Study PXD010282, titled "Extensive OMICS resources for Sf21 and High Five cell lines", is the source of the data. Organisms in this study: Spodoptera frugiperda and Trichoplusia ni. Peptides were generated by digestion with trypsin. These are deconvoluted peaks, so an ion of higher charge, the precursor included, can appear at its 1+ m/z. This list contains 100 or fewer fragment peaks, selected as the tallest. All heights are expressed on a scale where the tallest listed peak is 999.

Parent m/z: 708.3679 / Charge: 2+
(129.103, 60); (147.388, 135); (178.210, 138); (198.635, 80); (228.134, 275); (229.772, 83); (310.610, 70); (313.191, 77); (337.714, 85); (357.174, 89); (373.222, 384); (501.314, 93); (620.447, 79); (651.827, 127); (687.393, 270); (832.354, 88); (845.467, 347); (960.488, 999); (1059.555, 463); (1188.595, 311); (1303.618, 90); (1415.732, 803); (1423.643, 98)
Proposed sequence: LNEVDSAWKPTR
Estimated confidence: confident
Runners-up: n/a
PTMs: none
Molecular formula: C62H98N18O20
Calculated monoisotopic mass: 1414.7205 Da
Mass error: +0.5 ppm
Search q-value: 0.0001
Observed mass: 1414.721 Da
Order not shown by the fragments: S6-A7, P10-R12
Interpreted peaks: 228.13 [b2]; 357.17 [b3]; 373.22 [y3]; 501.31 [y4]; 651.83 [y11++]; 687.39 [y5]; 845.47 [y7]; 960.49 [y8]; 1059.56 [y9]; 1188.60 [y10]; 1415.73 [p]